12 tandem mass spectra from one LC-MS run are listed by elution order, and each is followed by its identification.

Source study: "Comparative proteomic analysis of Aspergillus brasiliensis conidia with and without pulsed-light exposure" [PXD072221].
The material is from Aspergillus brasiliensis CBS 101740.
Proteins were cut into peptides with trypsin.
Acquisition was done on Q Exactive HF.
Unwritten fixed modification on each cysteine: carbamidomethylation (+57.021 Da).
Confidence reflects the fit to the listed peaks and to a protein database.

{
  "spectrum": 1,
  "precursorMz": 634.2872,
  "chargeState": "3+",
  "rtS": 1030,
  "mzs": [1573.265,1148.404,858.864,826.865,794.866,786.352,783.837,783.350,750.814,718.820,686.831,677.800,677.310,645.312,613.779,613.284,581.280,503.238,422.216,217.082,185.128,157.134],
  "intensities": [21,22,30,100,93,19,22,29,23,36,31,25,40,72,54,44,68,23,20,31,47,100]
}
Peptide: ALSEM[+15.9949]QGVYCGNRPM[+15.9949]R
Assignment confidence: probable, 90%
Chemical formula: C76H125N25O26S3
Annotated peaks: 613.28 = y10²⁺ | 677.31 = y11²⁺ | 858.86 = y14²⁺ | 185.13 = b2 | 581.28 = y10-CH4SO²⁺ | 645.31 = y11-CH4SO²⁺ | 826.87 = y14-CH4SO²⁺ | 157.13 = a2

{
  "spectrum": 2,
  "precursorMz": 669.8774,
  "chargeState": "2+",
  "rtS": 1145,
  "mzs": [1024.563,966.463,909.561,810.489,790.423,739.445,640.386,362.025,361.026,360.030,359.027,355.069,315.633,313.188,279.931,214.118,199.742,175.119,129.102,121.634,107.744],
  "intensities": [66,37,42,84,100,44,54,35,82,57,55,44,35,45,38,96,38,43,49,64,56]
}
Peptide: SGGLDVAVVTHKR
Assignment confidence: probable, 90%
Chemical formula: C57H99N19O18
Annotated peaks: 175.12 = y1 | 640.39 = y5 | 739.45 = y6 | 810.49 = y7 | 909.56 = y8

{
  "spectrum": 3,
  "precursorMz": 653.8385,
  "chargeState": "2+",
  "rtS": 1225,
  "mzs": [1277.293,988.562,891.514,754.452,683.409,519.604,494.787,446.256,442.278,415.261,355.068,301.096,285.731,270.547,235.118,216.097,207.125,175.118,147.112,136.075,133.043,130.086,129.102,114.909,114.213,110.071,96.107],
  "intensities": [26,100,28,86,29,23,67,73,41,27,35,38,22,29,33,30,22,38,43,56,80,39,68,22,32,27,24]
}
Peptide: ASCPHAQIGPLR
Assignment confidence: secure, 99%
Chemical formula: C55H91N19O16S
Annotated peaks: 175.12 = y1 | 442.28 = y4 | 683.41 = y6 | 754.45 = y7 | 891.51 = y8 | 446.26 = y8²⁺ | 988.56 = y9 | 494.79 = y9²⁺ | 301.10 = b3-H2O | 207.13 = internal-PH-CO | 235.12 = internal-PH | 110.07 = imm(H) | 133.04 = imm(C(cam))

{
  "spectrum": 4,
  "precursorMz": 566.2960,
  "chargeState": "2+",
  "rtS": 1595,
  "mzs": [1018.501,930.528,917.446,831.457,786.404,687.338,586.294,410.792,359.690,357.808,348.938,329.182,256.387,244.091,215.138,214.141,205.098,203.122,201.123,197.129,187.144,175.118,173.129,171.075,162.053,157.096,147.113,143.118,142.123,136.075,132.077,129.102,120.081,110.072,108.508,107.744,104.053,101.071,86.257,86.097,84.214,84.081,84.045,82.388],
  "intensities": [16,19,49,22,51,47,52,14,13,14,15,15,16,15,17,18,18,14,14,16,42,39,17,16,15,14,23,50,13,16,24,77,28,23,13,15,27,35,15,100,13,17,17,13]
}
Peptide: ITMVTPQGER
Assignment confidence: secure, 99%
Chemical formula: C47H82N14O16S
Annotated peaks: 175.12 = y1 | 586.29 = y5 | 687.34 = y6 | 786.40 = y7 | 917.45 = y8 | 1018.50 = y9 | 215.14 = b2 | 197.13 = b2-H2O | 187.14 = a2 | 173.13 = internal-VT-CO | 201.12 = internal-VT | 84.05 = imm(E-H2O) | 86.10 = imm(L/I) | 101.07 = imm(Q) | 104.05 = imm(M)

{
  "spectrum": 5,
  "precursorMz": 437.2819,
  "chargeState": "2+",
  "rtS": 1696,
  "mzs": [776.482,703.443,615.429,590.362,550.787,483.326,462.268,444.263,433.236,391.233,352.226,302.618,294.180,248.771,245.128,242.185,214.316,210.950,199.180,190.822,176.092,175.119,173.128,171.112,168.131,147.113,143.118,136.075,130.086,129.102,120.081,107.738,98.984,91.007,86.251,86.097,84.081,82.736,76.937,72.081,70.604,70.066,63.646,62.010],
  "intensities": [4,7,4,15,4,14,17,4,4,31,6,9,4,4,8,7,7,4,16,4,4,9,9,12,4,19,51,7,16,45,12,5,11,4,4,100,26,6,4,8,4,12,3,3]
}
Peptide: GLIKAPFK
Assignment confidence: secure, 99%
Chemical formula: C43H72N10O9
Annotated peaks: 147.11 = y1 | 294.18 = y2 | 391.23 = y3 | 462.27 = y4 | 590.36 = y5 | 703.44 = y6 | 352.23 = y6²⁺ | 171.11 = b2 | 483.33 = b5 | 129.10 = y1-H2O | 130.09 = y1-NH3 | 143.12 = a2 | 242.19 = internal-IK | 245.13 = internal-PF | 70.07 = imm(P) | 84.08 = imm(K-NH3) | 86.10 = imm(L/I) | 120.08 = imm(F)

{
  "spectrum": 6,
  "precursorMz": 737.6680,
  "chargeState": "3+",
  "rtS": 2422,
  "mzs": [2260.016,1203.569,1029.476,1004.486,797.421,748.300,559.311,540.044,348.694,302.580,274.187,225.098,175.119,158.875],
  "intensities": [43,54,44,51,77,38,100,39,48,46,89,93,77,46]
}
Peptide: HSMTSFGPYNEYTHGVEVR
Assignment confidence: probable, 90%
Chemical formula: C97H139N27O31S
Annotated peaks: 175.12 = y1 | 274.19 = y2 | 559.31 = y5 | 348.69 = y6²⁺ | 797.42 = y7 | 1203.57 = y10 | 225.10 = b2 | 748.30 = b7

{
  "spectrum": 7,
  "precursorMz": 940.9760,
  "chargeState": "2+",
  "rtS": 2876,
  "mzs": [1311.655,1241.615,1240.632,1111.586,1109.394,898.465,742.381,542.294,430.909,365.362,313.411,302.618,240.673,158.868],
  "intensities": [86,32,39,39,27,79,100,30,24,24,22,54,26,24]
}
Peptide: AAGAEGIAENVGVPEAAAGAR
Assignment confidence: probable, 90%
Chemical formula: C78H129N25O29
Annotated peaks: 742.38 = y8 | 898.47 = y10 | 1111.59 = y12 | 1240.63 = y13 | 1311.66 = y14

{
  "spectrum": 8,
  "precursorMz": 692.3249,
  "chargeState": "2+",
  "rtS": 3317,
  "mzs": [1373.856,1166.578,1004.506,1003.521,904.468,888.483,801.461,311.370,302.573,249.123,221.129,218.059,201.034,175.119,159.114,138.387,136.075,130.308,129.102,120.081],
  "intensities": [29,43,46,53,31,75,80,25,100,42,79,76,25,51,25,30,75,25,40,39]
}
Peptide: GCYDSPAMTILR
Assignment confidence: probable, 90%
Chemical formula: C58H94N16O19S2
Annotated peaks: 175.12 = y1 | 801.46 = y7 | 888.48 = y8 | 1003.52 = y9 | 1166.58 = y10 | 218.06 = b2 | 136.08 = imm(Y)

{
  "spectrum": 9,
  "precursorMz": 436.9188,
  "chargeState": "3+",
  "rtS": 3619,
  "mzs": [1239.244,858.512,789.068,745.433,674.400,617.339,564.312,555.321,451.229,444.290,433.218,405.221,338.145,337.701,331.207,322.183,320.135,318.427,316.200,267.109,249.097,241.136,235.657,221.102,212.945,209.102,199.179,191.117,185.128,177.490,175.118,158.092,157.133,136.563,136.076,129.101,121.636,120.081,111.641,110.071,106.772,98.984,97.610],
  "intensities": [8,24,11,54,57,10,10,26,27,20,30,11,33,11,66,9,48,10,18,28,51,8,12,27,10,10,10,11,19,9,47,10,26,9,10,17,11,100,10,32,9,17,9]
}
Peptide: EHALLARNTGVK
Assignment confidence: probable, 90%
Chemical formula: C56H97N19O17
Annotated peaks: 674.40 = y6 | 337.70 = y6²⁺ | 745.43 = y7 | 858.51 = y8 | 267.11 = b2 | 338.15 = b3 | 451.23 = b4 | 564.31 = b5 | 129.10 = y1-H2O | 249.10 = b2-H2O | 320.14 = b3-H2O | 433.22 = b4-H2O | 617.34 = b6-H2O | 157.13 = internal-AL-CO | 185.13 = internal-AL | 209.10 = internal-HA | 110.07 = imm(H)

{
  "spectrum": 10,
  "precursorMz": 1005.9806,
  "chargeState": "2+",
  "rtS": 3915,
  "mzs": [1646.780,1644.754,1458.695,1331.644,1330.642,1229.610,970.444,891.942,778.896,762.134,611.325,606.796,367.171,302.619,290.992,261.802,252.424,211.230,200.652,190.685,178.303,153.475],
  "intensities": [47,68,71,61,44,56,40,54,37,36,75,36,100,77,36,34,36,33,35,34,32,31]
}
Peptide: TQHWQTMTTAVDAAFFR
Assignment confidence: probable, 90%
Chemical formula: C90H131N25O26S
Annotated peaks: 611.33 = y5 | 1229.61 = y11 | 1330.64 = y12 | 1458.70 = y13 | 1644.75 = y14 | 367.17 = b3 | 606.80 = y11-NH3²⁺ | 1331.64 = y12 isotope

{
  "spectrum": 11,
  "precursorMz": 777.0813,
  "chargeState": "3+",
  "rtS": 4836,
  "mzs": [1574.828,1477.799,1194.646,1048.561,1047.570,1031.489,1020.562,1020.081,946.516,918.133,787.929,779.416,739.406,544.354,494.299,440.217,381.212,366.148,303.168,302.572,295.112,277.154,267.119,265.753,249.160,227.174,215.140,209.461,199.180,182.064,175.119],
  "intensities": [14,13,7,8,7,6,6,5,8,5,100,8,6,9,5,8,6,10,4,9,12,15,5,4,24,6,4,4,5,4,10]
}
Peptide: IYYMALPPSVFTTVSDQLKR
Assignment confidence: probable, 90%
Chemical formula: C108H169N25O30S
Annotated peaks: 175.12 = y1 | 544.35 = y4 | 1047.57 = y9 | 1194.65 = y10 | 1477.80 = y13 | 739.41 = y13²⁺ | 787.93 = y14²⁺ | 277.15 = b2 | 440.22 = b3 | 779.42 = y14-NH3²⁺ | 249.16 = a2 | 295.11 = internal-YM | 366.15 = internal-YMA | 381.21 = internal-PPSV

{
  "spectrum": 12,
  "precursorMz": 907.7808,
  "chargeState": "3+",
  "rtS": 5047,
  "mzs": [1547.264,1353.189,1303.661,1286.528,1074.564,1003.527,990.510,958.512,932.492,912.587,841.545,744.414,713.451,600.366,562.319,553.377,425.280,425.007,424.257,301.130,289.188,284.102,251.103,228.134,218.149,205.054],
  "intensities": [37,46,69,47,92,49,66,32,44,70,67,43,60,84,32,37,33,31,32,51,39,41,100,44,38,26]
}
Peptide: DYWNYTFEDSM[+15.9949]DLIAKLPTIAAK
Assignment confidence: probable, 90%
Chemical formula: C125H185N27O39S
Annotated peaks: 218.15 = y2 | 289.19 = y3 | 600.37 = y6 | 713.45 = y7 | 841.55 = y8 | 912.59 = y9 | 744.41 = y14²⁺ | 990.51 = y18²⁺ | 1303.66 = y22²⁺ | 958.51 = y18-CH4SO²⁺ | 251.10 = a2 | 301.13 = internal-WN